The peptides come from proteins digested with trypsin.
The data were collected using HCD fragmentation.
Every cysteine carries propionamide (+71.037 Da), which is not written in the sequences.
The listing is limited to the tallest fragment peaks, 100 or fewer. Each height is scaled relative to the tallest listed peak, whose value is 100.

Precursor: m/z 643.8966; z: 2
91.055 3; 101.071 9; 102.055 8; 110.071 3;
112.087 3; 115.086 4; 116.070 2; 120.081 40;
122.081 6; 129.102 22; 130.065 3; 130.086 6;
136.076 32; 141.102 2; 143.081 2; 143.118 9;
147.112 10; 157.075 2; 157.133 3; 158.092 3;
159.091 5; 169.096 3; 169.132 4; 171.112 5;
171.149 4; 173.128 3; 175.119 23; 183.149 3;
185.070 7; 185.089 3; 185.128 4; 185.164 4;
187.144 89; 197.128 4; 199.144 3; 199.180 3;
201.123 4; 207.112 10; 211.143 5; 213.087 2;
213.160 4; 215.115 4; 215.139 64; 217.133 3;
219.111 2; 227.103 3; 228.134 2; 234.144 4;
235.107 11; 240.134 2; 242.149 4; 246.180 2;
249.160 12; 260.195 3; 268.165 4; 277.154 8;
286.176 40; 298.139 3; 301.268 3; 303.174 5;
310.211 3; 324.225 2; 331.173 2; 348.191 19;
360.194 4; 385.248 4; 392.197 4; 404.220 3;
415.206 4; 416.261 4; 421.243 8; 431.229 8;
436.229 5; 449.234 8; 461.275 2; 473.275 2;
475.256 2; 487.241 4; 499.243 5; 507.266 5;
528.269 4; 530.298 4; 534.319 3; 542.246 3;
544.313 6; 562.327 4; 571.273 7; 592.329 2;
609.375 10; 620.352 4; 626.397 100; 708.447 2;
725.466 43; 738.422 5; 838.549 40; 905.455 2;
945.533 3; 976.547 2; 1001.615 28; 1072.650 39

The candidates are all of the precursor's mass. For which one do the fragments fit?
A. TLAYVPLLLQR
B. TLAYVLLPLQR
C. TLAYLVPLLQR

C - TLAYLVPLLQR.

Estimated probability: 99%
Assigned peaks:
mz,ion
175.119,y1
303.174,y2
416.261,y3
626.397,y5
725.466,y6
838.549,y7
1001.615,y8
1072.650,y9
215.139,b2
286.176,b3
449.234,b4
562.327,b5
158.092,y1-NH3
609.375,y5-NH3
197.128,b2-H2O
268.165,b3-H2O
431.229,b4-H2O
544.313,b5-H2O
187.144,a2
421.243,a4
157.133,internal LA-CO
183.149,internal PL-CO
185.128,internal LA
185.164,internal LV-CO
207.112,internal AY-CO
211.143,internal PL
213.160,internal LV
235.107,internal AY
242.149,internal LQ
249.160,internal YL-CO
277.154,internal YL
310.211,internal LVP
324.225,internal PLL
348.191,internal LAY
461.275,internal LAYL
473.275,internal YLVP
101.071,Imm-Q
112.087,Imm-R-NH3
136.076,Imm-Y